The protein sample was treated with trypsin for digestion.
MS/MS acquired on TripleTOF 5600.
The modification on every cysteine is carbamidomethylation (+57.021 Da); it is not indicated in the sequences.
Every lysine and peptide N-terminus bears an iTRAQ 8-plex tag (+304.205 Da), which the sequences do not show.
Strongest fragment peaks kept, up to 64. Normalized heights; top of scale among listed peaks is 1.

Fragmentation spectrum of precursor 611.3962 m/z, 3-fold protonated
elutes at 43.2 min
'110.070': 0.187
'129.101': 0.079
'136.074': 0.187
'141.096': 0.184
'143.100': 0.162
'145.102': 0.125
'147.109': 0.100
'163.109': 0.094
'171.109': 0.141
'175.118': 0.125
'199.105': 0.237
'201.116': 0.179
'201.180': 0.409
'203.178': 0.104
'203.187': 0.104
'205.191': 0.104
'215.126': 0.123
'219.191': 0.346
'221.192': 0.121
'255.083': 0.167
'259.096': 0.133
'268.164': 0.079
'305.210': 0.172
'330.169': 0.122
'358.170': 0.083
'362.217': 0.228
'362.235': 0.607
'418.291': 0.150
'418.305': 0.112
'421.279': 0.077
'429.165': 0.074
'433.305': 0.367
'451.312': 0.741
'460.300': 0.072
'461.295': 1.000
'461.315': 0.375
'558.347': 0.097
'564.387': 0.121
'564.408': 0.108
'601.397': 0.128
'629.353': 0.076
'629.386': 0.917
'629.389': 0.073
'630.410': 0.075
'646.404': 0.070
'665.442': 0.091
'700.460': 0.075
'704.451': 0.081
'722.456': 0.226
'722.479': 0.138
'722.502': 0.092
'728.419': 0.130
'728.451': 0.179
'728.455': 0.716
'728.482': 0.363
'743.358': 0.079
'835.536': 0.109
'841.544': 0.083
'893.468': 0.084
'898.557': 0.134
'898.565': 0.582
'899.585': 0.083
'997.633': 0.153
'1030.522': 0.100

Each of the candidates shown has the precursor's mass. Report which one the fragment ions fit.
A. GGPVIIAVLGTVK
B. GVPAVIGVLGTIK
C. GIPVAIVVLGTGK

Answer: B
How many b and y ions does each candidate match? 4 for A, 12 for B and 2 for C.

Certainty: secure, 99%
Peak assignments: b2 461.295; y1 451.312; b5 728.455; b1 362.235; b7 898.565; a2 433.305; intact tag 305.210; b8 997.633; y4 722.479; a4 601.397; y2 564.408; b3 558.347; y3 665.442; b6 841.544; y4-H2O 704.451; VPA internal 268.164; a5 700.460; b4 629.389